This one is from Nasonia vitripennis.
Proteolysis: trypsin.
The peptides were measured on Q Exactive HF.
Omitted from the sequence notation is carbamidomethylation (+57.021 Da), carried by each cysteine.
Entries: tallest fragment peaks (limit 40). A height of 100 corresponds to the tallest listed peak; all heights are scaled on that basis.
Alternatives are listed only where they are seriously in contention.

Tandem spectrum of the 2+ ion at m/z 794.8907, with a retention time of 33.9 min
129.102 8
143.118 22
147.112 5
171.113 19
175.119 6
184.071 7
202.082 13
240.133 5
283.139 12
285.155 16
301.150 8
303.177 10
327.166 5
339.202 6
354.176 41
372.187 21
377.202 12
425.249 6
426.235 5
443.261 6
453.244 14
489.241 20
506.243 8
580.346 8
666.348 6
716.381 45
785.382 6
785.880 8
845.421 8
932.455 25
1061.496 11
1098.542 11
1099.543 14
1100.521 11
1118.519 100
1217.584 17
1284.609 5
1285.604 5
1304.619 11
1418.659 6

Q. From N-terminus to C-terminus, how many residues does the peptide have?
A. Its length is 15 residues.

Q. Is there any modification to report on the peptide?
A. No, none.

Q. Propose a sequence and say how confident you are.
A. AVNSVGESEPLETEK, firm

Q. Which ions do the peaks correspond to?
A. 147.11 = y1, 377.20 = y3, 506.24 = y4, 716.38 = y6, 845.42 = y7, 932.46 = y8, 1061.50 = y9, 1118.52 = y10, 1217.58 = y11, 1304.62 = y12, 1418.66 = y13, 171.11 = b2, 285.16 = b3, 372.19 = b4, 129.10 = y1-H2O, 354.18 = b4-H2O, 453.24 = b5-H2O, 143.12 = a2, 785.88 = p-H2O^2+, 184.07 = NS-H2O internal, 202.08 = NS internal, 283.14 = VNS-H2O internal, 301.15 = VNS internal

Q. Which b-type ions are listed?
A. b2, b3 and b4.

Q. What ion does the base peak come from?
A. m/z 1118.519 is y10: the last 10 residues (GESEPLETEK), charge 1+.